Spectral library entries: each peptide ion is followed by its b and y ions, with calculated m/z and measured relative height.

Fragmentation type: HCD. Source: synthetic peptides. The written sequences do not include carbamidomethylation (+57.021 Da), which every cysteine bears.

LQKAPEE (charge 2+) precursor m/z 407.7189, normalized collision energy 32
1. 148.06/33 y1
2. 242.15/16 b2
3. 374.16/100 y3
4. 441.28/11 b4
5. 445.19/25 y4
6. 573.29/29 y5
7. 701.35/11 y6

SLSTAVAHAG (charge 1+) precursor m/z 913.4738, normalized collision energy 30
1. 284.14/100 y3
2. 355.17/64 y4
3. 454.24/21 y5
4. 460.24/20 b5
5. 525.28/7 y6
6. 559.31/17 b6
7. 626.33/10 y7
8. 630.35/14 b7
9. 767.40/48 b8
10. 838.44/46 b9

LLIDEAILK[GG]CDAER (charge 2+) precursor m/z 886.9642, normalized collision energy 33
1. 175.12/16 y1
2. 227.18/48 b2
3. 375.20/23 y3
4. 490.23/5 y4
5. 584.33/4 b5
6. 650.26/42 y5
7. 655.37/24 b6
8. 717.34/4 y11^2
9. 892.39/55 y6
10. 1005.48/100 y7
11. 1118.56/50 y8
12. 1189.60/43 y9
13. 1318.64/20 y10
14. 1433.67/44 y11
15. 1546.75/18 y12

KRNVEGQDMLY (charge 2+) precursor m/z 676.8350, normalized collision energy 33
1. 182.08/16 y1
2. 285.20/2 b2
3. 295.17/15 y2
4. 314.18/1 b5^2
5. 342.69/1 b6^2
6. 399.25/2 b3
7. 406.72/6 b7^2
8. 464.24/100 b8^2
9. 529.76/34 b9^2
10. 586.30/14 b10^2
11. 627.36/17 b5
12. 684.38/4 b6
13. 812.44/9 b7
14. 927.46/47 b8
15. 1058.50/27 b9
16. 1171.59/4 b10

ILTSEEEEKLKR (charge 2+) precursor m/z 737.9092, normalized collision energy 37
1. 175.12/43 y1
2. 227.18/49 b2
3. 303.21/12 y2
4. 328.22/6 b3
5. 416.30/13 y3
6. 530.79/10 y8^2
7. 544.39/24 y4
8. 574.30/20 y9^2
9. 624.83/34 y10^2
10. 673.44/24 y5
11. 681.37/14 y11^2
12. 802.48/31 y6
13. 931.52/38 y7
14. 1060.56/28 y8
15. 1147.60/57 y9
16. 1248.64/100 y10
17. 1361.73/8 y11